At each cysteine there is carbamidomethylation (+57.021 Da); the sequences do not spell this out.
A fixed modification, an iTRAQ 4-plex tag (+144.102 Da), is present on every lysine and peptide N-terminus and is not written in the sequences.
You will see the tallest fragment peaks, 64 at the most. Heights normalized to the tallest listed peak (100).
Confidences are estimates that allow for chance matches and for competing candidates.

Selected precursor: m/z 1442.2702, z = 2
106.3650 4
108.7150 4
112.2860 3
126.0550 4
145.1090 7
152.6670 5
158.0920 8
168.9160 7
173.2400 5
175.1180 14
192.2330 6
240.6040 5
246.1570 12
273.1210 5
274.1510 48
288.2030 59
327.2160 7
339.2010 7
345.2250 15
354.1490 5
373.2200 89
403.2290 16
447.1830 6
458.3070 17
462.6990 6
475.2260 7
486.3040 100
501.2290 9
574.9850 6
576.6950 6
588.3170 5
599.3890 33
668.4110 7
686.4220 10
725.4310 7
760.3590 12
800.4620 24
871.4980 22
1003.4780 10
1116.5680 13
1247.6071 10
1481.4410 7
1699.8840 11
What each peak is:
175.1180 → y1 +R
288.2030 → y2 +L
403.2290 → y3 +D
760.3590 → y7
1003.4780 → y10 +SGV
1116.5680 → y11 +L
1247.6071 → y12 +M
274.1510 → b1 +E
373.2200 → b2 +V
486.3040 → b3 +I
599.3890 → b4 +L
686.4220 → b5 +S
800.4620 → b7 +GG
871.4980 → b8 +A
158.0920 → y1-NH3
501.2290 → y4-NH3
668.4110 → b5-H2O
725.4310 → b6-H2O
246.1570 → a1
345.2250 → a2
458.3070 → a3
273.1210 → int. SGGA
339.2010 → int. PQL
145.1090 → intact tag
ID: EVILSGGAINSPQLLMLSGVGNADDLR
Match probability: 99%
Elemental formula: C121[13C]3H211N34[15N]O41S
Mass error: -1.2 ppm
Share of listed intensity explained: 84%
Protein: Choline dehydrogenase, mitochondrial (Chdh, Q8BJ64)
Protein positions: 293-319
Order not shown by the fragments: I9-L15, S18-V20, G21-D24

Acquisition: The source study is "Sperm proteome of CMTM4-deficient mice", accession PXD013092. The sample is from Mus musculus. Recorded for this sample: material: sperm; itraq mix: Cmtm4 knockout and wild type. Proteins were subjected to digestion with trypsin. The peptides were measured on Q Exactive.